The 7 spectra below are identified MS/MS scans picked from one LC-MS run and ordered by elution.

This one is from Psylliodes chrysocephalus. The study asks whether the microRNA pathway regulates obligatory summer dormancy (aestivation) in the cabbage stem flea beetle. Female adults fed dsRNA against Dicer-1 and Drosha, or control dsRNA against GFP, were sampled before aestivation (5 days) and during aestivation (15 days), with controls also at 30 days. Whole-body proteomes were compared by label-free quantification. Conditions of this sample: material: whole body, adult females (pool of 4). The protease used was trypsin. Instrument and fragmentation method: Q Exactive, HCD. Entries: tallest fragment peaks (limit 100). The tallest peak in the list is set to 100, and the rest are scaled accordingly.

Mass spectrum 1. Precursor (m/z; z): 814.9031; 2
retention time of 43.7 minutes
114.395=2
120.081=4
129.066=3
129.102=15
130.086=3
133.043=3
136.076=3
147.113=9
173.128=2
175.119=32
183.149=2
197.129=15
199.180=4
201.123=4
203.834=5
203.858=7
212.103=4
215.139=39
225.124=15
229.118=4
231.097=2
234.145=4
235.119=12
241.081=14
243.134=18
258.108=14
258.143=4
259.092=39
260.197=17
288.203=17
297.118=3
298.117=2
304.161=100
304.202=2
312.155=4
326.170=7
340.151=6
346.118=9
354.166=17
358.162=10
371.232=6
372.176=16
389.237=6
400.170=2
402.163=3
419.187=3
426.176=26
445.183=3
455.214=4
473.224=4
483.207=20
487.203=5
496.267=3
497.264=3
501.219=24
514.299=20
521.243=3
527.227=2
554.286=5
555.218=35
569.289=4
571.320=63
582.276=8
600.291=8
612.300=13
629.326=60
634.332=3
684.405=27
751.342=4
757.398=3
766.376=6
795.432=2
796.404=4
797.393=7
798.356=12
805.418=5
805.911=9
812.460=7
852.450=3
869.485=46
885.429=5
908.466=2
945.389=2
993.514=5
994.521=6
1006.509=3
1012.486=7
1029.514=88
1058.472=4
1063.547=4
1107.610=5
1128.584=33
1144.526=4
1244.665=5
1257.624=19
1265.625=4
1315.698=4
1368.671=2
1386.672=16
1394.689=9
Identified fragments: y(9) at 1029.514, y(5) at 571.320, y(8) at 869.485, a(2) at 215.139, int EE at 259.092, y(10) at 1128.584, y(1) at 175.119, y(6) at 684.405, b(4) at 501.219, y(4) at 514.299, b(4)-H2O at 483.207, y(11) at 1257.624, b(2) at 243.134, b(3)-H2O at 354.166, y(2) at 288.203, y(12) at 1386.672, b(3) at 372.176, b(2)-H2O at 225.124, int EE-H2O at 241.081, int EEV at 358.162, int C(cam)GQ at 346.118, b(5) at 600.291, b(5)-H2O at 582.276, y(9)-NH3 at 1012.486, y(7) at 812.460, int EEV-H2O at 340.151, int EV-CO at 201.123, a(4) at 473.224, int EV at 229.118, Imm-C(cam) at 133.043, int VC(cam)GQ at 445.183, y(8)-NH3 at 852.450, int EE-CO at 231.097, y(7)-NH3 at 795.432
Proposed peptide: EIEEVC(cam)GQLGPELR
Confidence: near certain, 99%
Next best: none
Calculated monoisotopic mass: 1627.7876 Da
Bond coverage: 11 of 13
Precursor neutral mass: 1627.792 Da

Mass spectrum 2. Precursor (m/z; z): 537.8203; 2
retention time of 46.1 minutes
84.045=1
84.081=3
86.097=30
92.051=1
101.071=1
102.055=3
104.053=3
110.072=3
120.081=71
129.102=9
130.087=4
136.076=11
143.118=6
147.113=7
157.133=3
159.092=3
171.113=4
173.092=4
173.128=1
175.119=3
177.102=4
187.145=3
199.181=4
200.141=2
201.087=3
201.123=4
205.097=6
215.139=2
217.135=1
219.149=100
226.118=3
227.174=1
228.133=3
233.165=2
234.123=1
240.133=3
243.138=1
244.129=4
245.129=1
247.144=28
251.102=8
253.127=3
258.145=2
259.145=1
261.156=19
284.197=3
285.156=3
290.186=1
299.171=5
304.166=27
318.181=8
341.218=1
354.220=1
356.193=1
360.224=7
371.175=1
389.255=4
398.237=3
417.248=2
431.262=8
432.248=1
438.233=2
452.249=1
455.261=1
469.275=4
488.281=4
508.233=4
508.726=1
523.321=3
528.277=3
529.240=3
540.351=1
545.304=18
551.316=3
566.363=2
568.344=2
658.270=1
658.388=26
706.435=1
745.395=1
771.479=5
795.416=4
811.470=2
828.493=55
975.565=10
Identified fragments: a(2) at 219.149, Imm-F at 120.081, y(8) at 828.493, Imm-L/I at 86.097, b(2) at 247.144, b(3) at 304.166, y(6) at 658.388, y(2) at 261.156, y(5) at 545.304, y(9) at 975.565, y(1)-H2O at 129.102, int FGL at 318.181, y(4) at 431.262, y(1) at 147.113, y(3) at 360.224, int FG at 205.097, int GL-CO at 143.118, y(7) at 771.479, int LNA at 299.171, int GL at 171.113, a(4) at 389.255, int FG-CO at 177.102, y(2)-NH3 at 244.129, y(1)-NH3 at 130.087, y(9)++ at 488.281, int LL-CO at 199.181, int GLL at 284.197, int NAV at 285.156, y(5)-NH3 at 528.277, Imm-K-NH3 at 84.081, int LN at 228.133, int GLLN at 398.237, y(8)-NH3 at 811.470, b(4) at 417.248, int LN-CO at 200.141, int LLN at 341.218, int LL at 227.174
Proposed peptide: VFGLLNAVNK
Confidence: near certain, 99%
Next best: none
Calculated monoisotopic mass: 1073.6233 Da
Bond coverage: 9 of 9
Precursor neutral mass: 1073.626 Da

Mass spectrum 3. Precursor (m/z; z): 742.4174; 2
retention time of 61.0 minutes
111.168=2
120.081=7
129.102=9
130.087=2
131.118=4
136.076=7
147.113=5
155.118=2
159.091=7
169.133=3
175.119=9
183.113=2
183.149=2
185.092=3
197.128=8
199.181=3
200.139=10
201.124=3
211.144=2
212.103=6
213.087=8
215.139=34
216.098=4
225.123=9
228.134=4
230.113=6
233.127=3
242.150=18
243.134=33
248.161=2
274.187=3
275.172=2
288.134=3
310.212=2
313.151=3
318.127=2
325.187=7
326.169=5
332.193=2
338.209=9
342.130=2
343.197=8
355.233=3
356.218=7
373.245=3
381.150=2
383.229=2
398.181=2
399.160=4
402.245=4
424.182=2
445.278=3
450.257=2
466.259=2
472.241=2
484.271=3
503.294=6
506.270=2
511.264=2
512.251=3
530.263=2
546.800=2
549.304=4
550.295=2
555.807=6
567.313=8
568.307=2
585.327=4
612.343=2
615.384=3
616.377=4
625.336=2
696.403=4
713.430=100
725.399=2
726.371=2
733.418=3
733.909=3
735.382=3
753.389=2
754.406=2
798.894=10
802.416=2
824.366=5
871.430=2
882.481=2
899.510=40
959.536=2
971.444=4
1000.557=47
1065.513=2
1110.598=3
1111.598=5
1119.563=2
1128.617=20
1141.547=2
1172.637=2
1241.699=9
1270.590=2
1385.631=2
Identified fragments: y(6) at 713.430, y(8) at 1000.557, y(7) at 899.510, a(2) at 215.139, b(2) at 243.134, y(9) at 1128.617, int LQ at 242.150, int QV-CO at 200.139, b(3)-H2O at 338.209, b(2)-H2O at 225.123, y(1) at 175.119, y(10) at 1241.699, int LQT at 343.197, b(5)-H2O at 567.313, b(3) at 356.218, int LQT-H2O at 325.187, Imm-W at 159.091, y(4) at 503.294, int QT-H2O at 212.103, y(9)-H2O++ at 555.807, int QT at 230.113, y(9)-NH3 at 1111.598, int QV at 228.134, y(3) at 402.245, b(5) at 585.327, y(5) at 616.377, y(6)-NH3 at 696.403, precursor-H2O++ at 733.418, int ILQ at 355.233, b(4) at 484.271, y(2) at 274.187, int TW at 288.134, y(9)-H2O at 1110.598, precursor-NH3++ at 733.909, int PL-CO at 183.149, b(6)-H2O at 753.389, y(7)++ at 450.257, y(7)-NH3 at 882.481, y(10)-H2O++ at 612.343, int PL at 211.144
Proposed peptide: EILQTWPLTQVR
Confidence: near certain, 99%
Next best: none
Calculated monoisotopic mass: 1482.8195 Da
Bond coverage: 10 of 11
Precursor neutral mass: 1482.820 Da

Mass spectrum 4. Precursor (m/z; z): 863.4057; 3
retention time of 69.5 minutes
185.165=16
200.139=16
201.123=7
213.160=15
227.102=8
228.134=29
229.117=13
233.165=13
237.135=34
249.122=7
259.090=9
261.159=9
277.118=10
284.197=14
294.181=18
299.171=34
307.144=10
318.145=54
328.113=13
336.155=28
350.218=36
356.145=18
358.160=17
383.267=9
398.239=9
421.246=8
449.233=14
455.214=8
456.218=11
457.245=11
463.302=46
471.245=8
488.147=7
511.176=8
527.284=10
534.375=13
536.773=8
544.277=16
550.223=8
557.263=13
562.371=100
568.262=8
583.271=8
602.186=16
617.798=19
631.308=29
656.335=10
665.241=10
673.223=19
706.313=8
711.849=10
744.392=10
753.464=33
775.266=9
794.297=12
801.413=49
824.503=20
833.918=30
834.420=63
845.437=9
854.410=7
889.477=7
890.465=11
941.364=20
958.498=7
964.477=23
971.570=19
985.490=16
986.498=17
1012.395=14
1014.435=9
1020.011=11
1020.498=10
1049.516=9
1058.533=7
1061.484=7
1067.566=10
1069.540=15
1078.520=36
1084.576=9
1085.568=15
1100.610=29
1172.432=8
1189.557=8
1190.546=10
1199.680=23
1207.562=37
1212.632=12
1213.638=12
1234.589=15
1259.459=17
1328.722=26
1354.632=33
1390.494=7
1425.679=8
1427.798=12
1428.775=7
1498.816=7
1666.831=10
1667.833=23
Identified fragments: b(5) at 562.371, y(7) at 801.413, b(4) at 463.302, y(10) at 1207.562, b(3) at 350.218, y(9) at 1078.520, b(2) at 237.135, y(11) at 1354.632, y(5) at 631.308, y(8) at 964.477, b(11)++ at 617.798, int PDDC(cam)NA at 673.223, y(2) at 294.181, y(4) at 544.277, int PDDC(cam)N at 602.186, b(11) at 1234.589, int PDD at 328.113, a(5) at 534.375, y(3) at 457.245, y(6) at 744.392, y(10)-NH3 at 1190.546, b(9) at 1049.516, y(10)-H2O at 1189.557, y(12) at 1425.679, int PDDC(cam) at 488.147, y(9)-NH3 at 1061.484, b(8) at 889.477
Proposed peptide: VHILVPDDC(cam)NAFENYGLSSYFK
Confidence: near certain, 99%
Next best: none
Calculated monoisotopic mass: 2587.2053 Da
Bond coverage: 17 of 21
Precursor neutral mass: 2587.195 Da

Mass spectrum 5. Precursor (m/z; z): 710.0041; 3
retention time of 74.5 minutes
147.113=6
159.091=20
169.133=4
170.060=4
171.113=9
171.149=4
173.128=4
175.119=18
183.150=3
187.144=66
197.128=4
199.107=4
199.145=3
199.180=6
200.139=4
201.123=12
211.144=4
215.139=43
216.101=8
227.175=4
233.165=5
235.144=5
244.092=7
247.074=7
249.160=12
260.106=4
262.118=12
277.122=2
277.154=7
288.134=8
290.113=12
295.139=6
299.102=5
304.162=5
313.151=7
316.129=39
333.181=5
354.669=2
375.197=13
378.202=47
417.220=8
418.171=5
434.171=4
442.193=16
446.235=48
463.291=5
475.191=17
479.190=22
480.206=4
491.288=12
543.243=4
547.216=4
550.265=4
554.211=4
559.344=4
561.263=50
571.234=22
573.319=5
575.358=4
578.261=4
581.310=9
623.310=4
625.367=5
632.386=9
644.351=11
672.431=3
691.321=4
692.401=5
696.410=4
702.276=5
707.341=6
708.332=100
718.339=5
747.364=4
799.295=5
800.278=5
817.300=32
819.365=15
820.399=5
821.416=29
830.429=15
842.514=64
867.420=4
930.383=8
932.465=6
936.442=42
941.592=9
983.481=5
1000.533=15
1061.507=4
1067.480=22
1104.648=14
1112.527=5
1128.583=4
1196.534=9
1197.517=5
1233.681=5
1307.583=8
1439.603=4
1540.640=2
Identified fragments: y(6) at 708.332, a(2) at 187.144, y(5) at 561.263, y(4) at 446.235, b(3) at 378.202, b(2) at 215.139, y(8) at 936.442, y(7) at 821.416, y(9) at 1067.480, int PTNEE at 571.234, y(1) at 175.119, int PTNE at 442.193, y(14)++ at 819.365, y(3) at 375.197, b(4) at 491.288, int IY-CO at 249.160, y(10) at 1196.534, int PT-CO at 171.113, b(11) at 1307.583, int NE at 244.092, int IY at 277.154, int MD at 247.074, int PTN at 313.151, int PTN-H2O at 295.139, b(8) at 932.465, int PTNEEM at 702.276, a(4) at 463.291, y(2) at 304.162, b(9) at 1061.507, int PT at 199.107, int LP at 211.144, b(2)-H2O at 197.128, y(12) at 1439.603, int LP-CO at 183.150, y(6)++ at 354.669
Proposed peptide: TIYLPTNEEMDIFDAAER
Confidence: near certain, 99%
Next best: none
Calculated monoisotopic mass: 2126.9830 Da
Bond coverage: 14 of 17
Precursor neutral mass: 2126.990 Da
Probable co-eluting peptide: WEYVPLGPFLAK [z=2] - y(1) at 147.113, b(2) at 316.129, b(3) at 479.190, y(5) at 575.358, b(4) at 578.261, y(8) at 842.514, y(10) at 1104.648, y(11) at 1233.681

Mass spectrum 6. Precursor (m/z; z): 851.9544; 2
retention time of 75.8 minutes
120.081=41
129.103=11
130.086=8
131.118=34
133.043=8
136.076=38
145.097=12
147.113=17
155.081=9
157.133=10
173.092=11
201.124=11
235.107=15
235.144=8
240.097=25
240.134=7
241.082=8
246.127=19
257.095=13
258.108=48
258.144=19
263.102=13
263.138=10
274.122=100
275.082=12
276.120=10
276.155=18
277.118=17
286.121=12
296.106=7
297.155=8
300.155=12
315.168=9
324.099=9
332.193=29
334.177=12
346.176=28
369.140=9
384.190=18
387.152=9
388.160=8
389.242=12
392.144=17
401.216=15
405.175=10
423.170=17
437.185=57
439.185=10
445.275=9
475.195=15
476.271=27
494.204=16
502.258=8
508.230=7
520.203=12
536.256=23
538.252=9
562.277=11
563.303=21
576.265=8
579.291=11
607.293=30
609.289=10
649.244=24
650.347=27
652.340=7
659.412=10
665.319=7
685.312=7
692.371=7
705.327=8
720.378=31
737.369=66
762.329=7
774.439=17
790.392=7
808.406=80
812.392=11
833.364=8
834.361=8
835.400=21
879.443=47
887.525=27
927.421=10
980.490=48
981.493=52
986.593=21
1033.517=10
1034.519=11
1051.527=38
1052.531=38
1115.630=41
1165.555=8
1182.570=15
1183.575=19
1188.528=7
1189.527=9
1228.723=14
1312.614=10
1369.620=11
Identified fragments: y(10) at 1115.630, y(3) at 332.193, y(8) at 887.525, y(9) at 986.593, y(2)-NH3 at 258.144, y(7) at 774.439, y(1) at 147.113, b(4) at 475.195, y(11) at 1228.723, y(1)-H2O at 129.103, b(2) at 201.124, y(6) at 659.412, y(4) at 445.275, b(3) at 315.168, Imm-C(cam) at 133.043, b(3)-H2O at 297.155, y(1)-NH3 at 130.086
Proposed peptide: LSNC(cam)IEVLDTLLGQK
Confidence: very likely, 90%
Next best: none
Calculated monoisotopic mass: 1701.8971 Da
Bond coverage: 11 of 14
Precursor neutral mass: 1701.894 Da

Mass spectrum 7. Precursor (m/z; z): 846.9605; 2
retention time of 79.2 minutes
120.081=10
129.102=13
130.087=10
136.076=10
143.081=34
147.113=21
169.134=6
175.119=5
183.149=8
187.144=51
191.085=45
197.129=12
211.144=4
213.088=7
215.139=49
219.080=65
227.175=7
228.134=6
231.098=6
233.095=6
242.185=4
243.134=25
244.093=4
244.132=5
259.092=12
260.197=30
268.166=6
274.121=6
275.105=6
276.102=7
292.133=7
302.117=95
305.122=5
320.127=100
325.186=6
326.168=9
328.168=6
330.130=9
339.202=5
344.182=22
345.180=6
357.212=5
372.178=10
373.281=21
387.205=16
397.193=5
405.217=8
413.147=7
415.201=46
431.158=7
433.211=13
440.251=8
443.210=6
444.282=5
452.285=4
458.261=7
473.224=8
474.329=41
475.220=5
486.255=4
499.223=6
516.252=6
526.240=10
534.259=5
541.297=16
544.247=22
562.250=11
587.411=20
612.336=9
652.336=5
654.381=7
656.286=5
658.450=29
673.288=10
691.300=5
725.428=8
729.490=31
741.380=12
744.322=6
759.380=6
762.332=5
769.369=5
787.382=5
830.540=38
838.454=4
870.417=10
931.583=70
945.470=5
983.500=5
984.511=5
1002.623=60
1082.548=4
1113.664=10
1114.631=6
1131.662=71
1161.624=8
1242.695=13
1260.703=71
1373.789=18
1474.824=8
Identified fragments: b(3) at 320.127, b(3)-H2O at 302.117, y(11) at 1131.662, y(12) at 1260.703, y(9) at 931.583, b(2) at 219.080, y(10) at 1002.623, int TL-CO at 187.144, int TL at 215.139, b(4)-H2O at 415.201, a(2) at 191.085, y(4) at 474.329, y(8) at 830.540, int AA at 143.081, y(7) at 729.490, y(2) at 260.197, y(6) at 658.450, int LE at 243.134, int TLE at 344.182, b(5)-H2O at 544.247, y(3) at 373.281, y(1) at 147.113, y(5) at 587.411, y(13) at 1373.789, b(4) at 433.211, y(1)-H2O at 129.102, y(12)-H2O at 1242.695, int TL-H2O at 197.129, int EE at 259.092, b(5) at 562.250, int LEE at 372.178, y(1)-NH3 at 130.087, b(6)-H2O at 673.288, int EEA at 330.130, int TLE-H2O at 326.168, int TLEE at 473.224, a(4) at 405.217, y(14) at 1474.824, int IL at 227.175, a(3) at 292.133, b(7)-H2O at 744.322, y(11)-NH3 at 1114.631, int EE-CO at 231.098, int MT at 233.095, a(5) at 534.259, b(7) at 762.332, b(6) at 691.300, int MTLE at 475.220, int TAAL at 357.212, y(2)-H2O at 242.185
Proposed peptide: SMTLEEATTAALTILK
Confidence: near certain, 99%
Next best: none
Calculated monoisotopic mass: 1691.9015 Da
Bond coverage: 14 of 15
Precursor neutral mass: 1691.906 Da